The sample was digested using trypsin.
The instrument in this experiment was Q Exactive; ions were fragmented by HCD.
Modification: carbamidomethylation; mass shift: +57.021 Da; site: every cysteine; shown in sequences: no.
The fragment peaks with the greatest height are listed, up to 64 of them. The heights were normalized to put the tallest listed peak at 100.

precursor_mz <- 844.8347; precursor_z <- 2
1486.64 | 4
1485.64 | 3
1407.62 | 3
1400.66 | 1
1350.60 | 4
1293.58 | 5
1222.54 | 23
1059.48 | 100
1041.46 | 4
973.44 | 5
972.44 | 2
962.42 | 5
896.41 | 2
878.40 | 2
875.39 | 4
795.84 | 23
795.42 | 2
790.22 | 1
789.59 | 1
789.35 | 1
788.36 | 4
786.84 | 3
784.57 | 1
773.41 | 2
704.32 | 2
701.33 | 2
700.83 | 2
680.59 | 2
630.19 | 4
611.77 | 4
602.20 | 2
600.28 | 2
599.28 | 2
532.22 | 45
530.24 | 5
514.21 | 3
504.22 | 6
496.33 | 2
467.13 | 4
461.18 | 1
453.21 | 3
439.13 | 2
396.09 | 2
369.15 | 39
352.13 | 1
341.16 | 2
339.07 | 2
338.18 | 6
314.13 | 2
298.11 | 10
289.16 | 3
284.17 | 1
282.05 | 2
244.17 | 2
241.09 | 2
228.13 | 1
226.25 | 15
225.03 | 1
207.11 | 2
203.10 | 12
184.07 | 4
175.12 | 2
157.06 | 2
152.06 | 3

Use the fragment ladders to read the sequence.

The uncharged mass of the precursor at m/z 844.8347 (2+) is 1687.655 Da.

y series, C-terminal residue first, counted from water plus a proton (19.018):
y2 338.18: +319.16 = perhaps R + Y (order unknown)
y3 453.21: +115.03 = D
y4 600.28: +147.07 = F
y5 701.33: +101.05 = T
y6 788.36: +87.03 = S
y7 875.39: +87.03 = S
y8 962.42: +87.03 = S
y9 1059.48: +97.06 = P
y10 1222.54: +163.06 = Y
y11 1293.58: +71.04 = A
y12 1350.60: +57.02 = G
y13 1407.62: +57.02 = G
Last y ion to MH+: 281.04 = residues not identified by this step

Beginning at a proton (1.007), read the b ions from the N-terminus:
b(n) 225.03: +224.02 = residues not identified by this step
b(n) 282.05: +57.02 = G
b(n) 339.07: +57.02 = G
b(n) 396.09: +57.02 = G
b(n) 467.13: +71.04 = A
b(n) 630.19: +163.06 = Y

These singly charged ions give only part of the sequence: {224.02}GGGAYPSSSTFD{319.16}.

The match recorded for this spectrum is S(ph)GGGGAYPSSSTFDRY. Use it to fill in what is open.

The gap of 224.02 is S(ph)G, calculated 224.020.
The gap of 319.16 is RY, calculated 319.164.
Total: 1687.652 Da calculated, 1687.655 Da from the precursor.

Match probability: 99%
Peak labels: b3-H3PO4 184.07, b2 225.03, b4-H3PO4 241.09, b3 282.05, b5-H3PO4 298.11, y2 338.18, b4 339.07, b6-H3PO4 369.15, b5 396.09, a6 439.13, y3 453.21, b6 467.13, y9++ 530.24, b7-H3PO4 532.22, y4 600.28, a7 602.20, y10++ 611.77, b7 630.19, y5 701.33, y13++ 704.32, y6 788.36, precursor-H3PO4++ 795.84, y7 875.39, y8 962.42, y9-H2O 1041.46, y9 1059.48, y10 1222.54, y11 1293.58, y12 1350.60, y13 1407.62